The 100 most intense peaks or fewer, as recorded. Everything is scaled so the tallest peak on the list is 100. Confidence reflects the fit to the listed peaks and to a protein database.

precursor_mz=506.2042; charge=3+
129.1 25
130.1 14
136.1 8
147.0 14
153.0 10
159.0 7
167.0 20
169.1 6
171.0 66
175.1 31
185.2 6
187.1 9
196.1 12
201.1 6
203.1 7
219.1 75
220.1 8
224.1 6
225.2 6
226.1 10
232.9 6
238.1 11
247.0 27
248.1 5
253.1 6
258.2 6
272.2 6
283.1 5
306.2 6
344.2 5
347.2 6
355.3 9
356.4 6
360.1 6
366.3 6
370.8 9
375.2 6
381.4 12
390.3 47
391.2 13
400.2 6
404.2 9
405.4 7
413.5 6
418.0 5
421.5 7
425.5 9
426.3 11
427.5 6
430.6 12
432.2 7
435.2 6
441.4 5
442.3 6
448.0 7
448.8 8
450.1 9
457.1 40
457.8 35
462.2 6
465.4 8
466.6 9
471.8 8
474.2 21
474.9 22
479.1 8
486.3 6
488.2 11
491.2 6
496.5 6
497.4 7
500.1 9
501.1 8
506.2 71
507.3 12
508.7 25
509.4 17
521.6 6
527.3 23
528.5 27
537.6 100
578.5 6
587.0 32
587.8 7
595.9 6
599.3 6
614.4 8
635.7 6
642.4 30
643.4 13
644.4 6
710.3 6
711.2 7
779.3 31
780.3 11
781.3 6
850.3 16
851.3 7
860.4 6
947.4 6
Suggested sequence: DMVGS(ph)PAHDTNHR
Probability: 99%
PTMs: phosphorylation on S5; Precursor mass error: -1.2 ppm; Protein: Voltage-gated inwardly rectifying potassium channel KCNH2 (Kcnh2, O35219); Species: Mus musculus; Residues the ladder does not order: D1-M2, V3-S5, N11-H12
Peak assignments:
| m/z | ion |
|---|---|
| 219.1 | a2 |
| 390.3 | y6++ |
| 587.0 | y11-H3PO4++ |
| 175.1 | y1 |
| 779.3 | y6 |
| 642.4 | y5 |
| 247.0 | b2 |
| 508.7 | y9-H3PO4++ |
| 527.3 | y4 |
| 474.2 | y8++ |
| 850.3 | y7 |
| 643.4 | y5 M+1 |
| 780.3 | y6 M+1 |
| 426.3 | y3 |
| 425.5 | y7++ |
| 500.1 | parent-H2O+++ |
| 851.3 | y7 M+1 |
| 947.4 | y8 |
| 635.7 | y11++ |

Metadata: The sample originates from Mus musculus. Mass spectrometer used: Orbitrap Fusion Lumos. Expect fragment mass errors of up to 0.5 m/z.